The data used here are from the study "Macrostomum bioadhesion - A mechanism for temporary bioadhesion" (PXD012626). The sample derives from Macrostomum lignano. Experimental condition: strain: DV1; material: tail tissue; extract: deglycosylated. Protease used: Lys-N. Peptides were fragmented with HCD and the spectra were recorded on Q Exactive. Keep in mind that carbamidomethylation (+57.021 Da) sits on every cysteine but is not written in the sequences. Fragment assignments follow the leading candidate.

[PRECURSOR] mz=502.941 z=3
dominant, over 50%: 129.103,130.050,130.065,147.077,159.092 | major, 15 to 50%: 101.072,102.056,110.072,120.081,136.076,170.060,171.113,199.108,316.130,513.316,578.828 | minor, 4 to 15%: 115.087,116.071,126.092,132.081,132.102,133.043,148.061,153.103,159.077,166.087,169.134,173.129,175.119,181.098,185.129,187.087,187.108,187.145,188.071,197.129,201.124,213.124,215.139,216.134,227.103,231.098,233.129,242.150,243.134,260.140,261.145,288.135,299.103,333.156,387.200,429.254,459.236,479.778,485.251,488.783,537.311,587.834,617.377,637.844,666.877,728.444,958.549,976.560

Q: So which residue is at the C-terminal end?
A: It is glutamine (Q).

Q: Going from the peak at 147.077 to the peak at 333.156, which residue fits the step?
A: Gap 186.079: tryptophan (W), residue mass 186.079.

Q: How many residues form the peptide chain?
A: Residue count: 12.

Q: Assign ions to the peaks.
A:
imm. Q: 101.072
imm. F: 120.081
y1-NH3: 130.050
y1: 147.077
imm. W: 159.092
int TP-CO: 171.113
int TP-H2O: 181.098
int TP: 199.108
int SK: 216.134
int TW-CO: 260.140
int TW: 288.135
y2-NH3: 316.130
y2: 333.156
b7-H2O^2: 429.254
b8-H2O^2: 479.778
b8^2: 488.783
b4: 513.316
b9^2: 537.311
b10-H2O^2: 578.828
b10^2: 587.834
b6: 728.444
b8-H2O: 958.549
b8: 976.560

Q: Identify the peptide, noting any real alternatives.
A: KRLDSKFTPTWQ (confidence 0.99)

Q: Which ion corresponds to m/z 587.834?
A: Ion b10^2 is the peak at m/z 587.834: the first 10 residues (KRLDSKFTPT), charge 2+.

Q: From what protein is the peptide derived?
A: Dynein light chain (BOX15_Mlig021901g1, A0A267F0U4), residues 65 to 76; it is shared, with other genes numbering 4.